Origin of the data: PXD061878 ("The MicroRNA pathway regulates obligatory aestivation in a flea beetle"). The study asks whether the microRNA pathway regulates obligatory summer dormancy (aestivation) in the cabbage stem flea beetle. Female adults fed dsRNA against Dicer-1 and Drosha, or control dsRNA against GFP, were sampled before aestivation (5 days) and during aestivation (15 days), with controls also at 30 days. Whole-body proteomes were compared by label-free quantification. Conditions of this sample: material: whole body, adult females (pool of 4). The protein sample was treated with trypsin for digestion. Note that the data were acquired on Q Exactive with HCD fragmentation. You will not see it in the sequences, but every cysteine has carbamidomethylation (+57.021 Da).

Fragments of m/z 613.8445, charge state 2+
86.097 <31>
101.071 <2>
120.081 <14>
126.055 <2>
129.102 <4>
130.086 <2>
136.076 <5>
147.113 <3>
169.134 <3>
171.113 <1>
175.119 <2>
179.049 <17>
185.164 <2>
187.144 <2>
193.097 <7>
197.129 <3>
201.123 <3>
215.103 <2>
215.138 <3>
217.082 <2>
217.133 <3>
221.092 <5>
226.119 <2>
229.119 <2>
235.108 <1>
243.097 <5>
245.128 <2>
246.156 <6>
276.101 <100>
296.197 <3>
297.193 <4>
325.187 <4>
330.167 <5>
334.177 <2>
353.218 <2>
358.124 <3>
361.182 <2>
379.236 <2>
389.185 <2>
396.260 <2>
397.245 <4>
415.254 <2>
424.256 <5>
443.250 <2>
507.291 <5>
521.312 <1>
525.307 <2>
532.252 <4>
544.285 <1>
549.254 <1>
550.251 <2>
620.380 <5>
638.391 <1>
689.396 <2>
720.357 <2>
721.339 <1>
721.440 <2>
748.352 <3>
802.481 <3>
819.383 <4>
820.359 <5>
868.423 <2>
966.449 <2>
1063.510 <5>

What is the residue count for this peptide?
Peptide length = 12 residues.

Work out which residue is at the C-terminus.
The residue is cysteine (C).

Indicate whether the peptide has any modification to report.
None to report.

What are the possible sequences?
AGPVVTITVIPC 0.99

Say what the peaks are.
{"Imm-L/I": 86.097, "a2": 101.071, "int PV-CO": 169.134, "y1": 179.049, "int TI-CO": 187.144, "int PV": 197.129, "int VT": 201.123, "int TI": 215.138, "b3": 226.119, "y2": 276.101, "int PVV": 296.197, "a4": 297.193, "b4": 325.187, "int GPVV": 353.218, "y3": 389.185, "a5": 396.260, "int PVVT": 397.245, "int VTIT": 415.254, "b5": 424.256, "b6-H2O": 507.291, "b6": 525.307, "b7-H2O": 620.380, "b7": 638.391}

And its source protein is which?
PDZ domain-containing protein (PSYICH_LOCUS1453, A0A9P0CIG3), residues 273 to 284.